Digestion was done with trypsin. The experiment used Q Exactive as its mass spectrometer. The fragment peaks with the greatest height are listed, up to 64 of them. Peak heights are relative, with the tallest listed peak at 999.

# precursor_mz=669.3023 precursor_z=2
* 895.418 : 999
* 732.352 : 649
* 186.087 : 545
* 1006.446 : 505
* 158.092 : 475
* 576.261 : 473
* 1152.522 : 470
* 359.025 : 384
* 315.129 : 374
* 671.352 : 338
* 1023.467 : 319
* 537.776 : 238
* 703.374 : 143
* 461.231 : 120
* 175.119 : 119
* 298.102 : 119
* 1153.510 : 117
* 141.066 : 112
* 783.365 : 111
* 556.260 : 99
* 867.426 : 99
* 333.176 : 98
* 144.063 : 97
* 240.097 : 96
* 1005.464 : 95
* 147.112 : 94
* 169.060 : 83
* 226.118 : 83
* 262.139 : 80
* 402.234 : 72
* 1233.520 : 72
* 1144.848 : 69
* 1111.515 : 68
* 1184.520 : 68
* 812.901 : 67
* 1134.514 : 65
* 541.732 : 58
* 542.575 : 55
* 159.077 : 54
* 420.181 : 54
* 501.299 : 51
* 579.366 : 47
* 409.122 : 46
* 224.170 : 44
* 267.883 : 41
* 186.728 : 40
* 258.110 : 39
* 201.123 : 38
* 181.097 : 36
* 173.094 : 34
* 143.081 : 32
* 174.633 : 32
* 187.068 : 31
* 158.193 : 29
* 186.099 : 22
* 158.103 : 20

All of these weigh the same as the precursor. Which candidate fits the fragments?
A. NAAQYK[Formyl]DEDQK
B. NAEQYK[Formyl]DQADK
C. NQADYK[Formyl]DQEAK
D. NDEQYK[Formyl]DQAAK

B

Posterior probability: 90%
Annotated peaks: y7 895.418, y6 732.352, b2 186.087, y8-17 1006.446, a2 158.092, y5 576.261, y9 1152.522, b3 315.129, y8 1023.467, y4 461.231, b3-17 298.102, y3 333.176, int(EQ-18) 240.097, y8-18 1005.464, y1 147.112, b2-17 169.060, y2 262.139, y9-18 1134.514, int(EQ) 258.110